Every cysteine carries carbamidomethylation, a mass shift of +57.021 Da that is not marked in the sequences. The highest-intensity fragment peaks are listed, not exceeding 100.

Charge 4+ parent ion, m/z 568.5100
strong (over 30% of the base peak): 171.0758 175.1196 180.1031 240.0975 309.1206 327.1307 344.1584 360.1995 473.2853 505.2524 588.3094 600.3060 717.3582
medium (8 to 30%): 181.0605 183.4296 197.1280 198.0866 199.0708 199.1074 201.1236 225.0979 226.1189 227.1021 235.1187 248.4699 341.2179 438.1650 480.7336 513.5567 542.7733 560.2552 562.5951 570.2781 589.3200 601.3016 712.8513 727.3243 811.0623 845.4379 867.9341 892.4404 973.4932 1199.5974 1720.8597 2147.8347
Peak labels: y1 175.1196, b2-H2O 199.0708, PE-CO internal 199.1074, SH internal 225.0979, PE internal 227.1021, HP internal 235.1187, b3-H2O 327.1307, SQQ internal 344.1584, y3 360.1995, y4 473.2853, y9-H2O^2 542.7733, y14^3 562.5951, y5 588.3094, y10^2 600.3060, y6 717.3582, PEQKED internal 727.3243, y7 845.4379, y8 973.4932, y10 1199.5974
Best match: ESQQLM(+15.99)DSHPEQKEDIGQR
Estimated confidence: very likely
Modifications: oxidation on M6
Chemical formula: C91H147N29O37S
Precursor mass error: -5.5 ppm
Bonds covered: 9 of 18
Source protein: Spectrin beta chain, erythrocytic (SPTB, P11277)
Position in protein: 1017-1035
Precursor neutral mass: 2270.011 Da

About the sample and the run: The biological material was derived from Homo sapiens. Sample conditions: material: lung tissue; clinical group: adjacent non-tumor lung; method: label-free LC-MS/MS, Q Exactive, basic reversed-phase fractionation; fraction: bRPLC fraction 10. Proteins were cut into peptides with trypsin. Fragment ions were generated by HCD.